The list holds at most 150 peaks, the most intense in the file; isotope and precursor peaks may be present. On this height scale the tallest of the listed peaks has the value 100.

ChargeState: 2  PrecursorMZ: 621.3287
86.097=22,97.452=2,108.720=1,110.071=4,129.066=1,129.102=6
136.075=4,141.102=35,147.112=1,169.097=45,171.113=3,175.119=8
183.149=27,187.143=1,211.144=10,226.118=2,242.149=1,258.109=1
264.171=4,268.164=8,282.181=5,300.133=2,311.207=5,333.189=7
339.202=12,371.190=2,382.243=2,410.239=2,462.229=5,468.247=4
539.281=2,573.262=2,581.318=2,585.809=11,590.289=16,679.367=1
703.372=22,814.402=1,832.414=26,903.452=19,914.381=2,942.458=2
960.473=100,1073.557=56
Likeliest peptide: APLGAELQESAR
ID confidence: almost certain, 99%
Could also be: -
Modified residues: none; Theoretical neutral mass: 1240.6412 Da; Mass error: +1.4 ppm; Share of listed intensity explained: 94%; Backbone bonds with an ion: 10 of 11; Neutral mass: 1240.643 Da; Termini: one end was not made by the enzyme; Order not fixed by the main ion series: S10-A11
Explained peaks: 86.097 imm(L/I); 129.066 GA internal; 141.102 a(2); 169.097 b(2); 171.113 LG internal; 175.119 y(1); 183.149 PL-CO internal; 211.144 PL internal; 242.149 LQ internal; 258.109 QE internal; 264.171 b(3)-H2O; 268.164 PLG internal; 282.181 b(3); 311.207 a(4); 333.189 y(3); 339.202 b(4); 371.190 ELQ internal; 382.243 a(5); 410.239 b(5); 462.229 y(4); 468.247 PLGAE internal; 539.281 b(6); 573.262 y(5)-NH3; 585.809 y(11)++; 590.289 y(5); 703.372 y(6); 814.402 y(7)-H2O; 832.414 y(7); 903.452 y(8); 942.458 y(9)-H2O; 960.473 y(9); 1073.557 y(10)

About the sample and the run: The proteins underwent trypsin digestion. Instrument for these spectra: Q Exactive Plus.